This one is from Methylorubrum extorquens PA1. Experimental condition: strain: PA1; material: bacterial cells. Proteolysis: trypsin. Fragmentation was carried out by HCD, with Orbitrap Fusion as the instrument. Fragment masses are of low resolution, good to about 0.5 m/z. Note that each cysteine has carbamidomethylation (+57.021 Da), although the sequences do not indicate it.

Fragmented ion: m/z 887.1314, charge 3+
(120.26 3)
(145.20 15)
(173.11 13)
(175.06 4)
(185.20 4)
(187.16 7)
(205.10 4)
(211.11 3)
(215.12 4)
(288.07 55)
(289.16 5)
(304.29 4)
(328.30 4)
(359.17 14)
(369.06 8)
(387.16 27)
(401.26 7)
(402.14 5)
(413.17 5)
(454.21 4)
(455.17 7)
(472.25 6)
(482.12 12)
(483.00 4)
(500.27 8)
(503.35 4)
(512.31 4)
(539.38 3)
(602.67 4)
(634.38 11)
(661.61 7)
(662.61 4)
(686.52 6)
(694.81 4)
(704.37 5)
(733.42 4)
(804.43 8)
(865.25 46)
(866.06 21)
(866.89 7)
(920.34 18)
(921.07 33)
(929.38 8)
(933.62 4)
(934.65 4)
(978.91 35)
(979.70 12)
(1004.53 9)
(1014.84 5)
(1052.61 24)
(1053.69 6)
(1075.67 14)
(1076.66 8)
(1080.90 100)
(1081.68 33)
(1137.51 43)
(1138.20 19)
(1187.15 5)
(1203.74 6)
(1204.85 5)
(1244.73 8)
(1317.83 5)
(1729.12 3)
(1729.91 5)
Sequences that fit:
- TADVLGFVQPEDALKAAEAVMTVQR 99%
Modified residues: none | Chemical formula: C116H191N31O38S | Calculated monoisotopic mass: 2658.3687 Da | Mass error: +1.4 ppm | Intensity explained: 59% | Cleavages seen: 15 of 24 | Organism: Methylorubrum extorquens | Observed mass: 2658.372 Da
Ion assignments: 145.20 -> a2, 173.11 -> b2, 175.06 -> y1, 288.07 -> b3, 359.17 -> a4, 387.16 -> b4, 472.25 -> a5, 482.12 -> b5-18, 483.00 -> b5-18+i, 500.27 -> b5, 503.35 -> y4, 539.38 -> b6-18, 634.38 -> y5, 704.37 -> b7, 733.42 -> y6, 804.43 -> y7, 865.25 -> y16^2, 933.62 -> y8, 978.91 -> y18^2, 1004.53 -> y9, 1075.67 -> y10, 1076.66 -> y10+i, 1080.90 -> y20^2, 1137.51 -> y21^2, 1203.74 -> y11, 1204.85 -> y11+i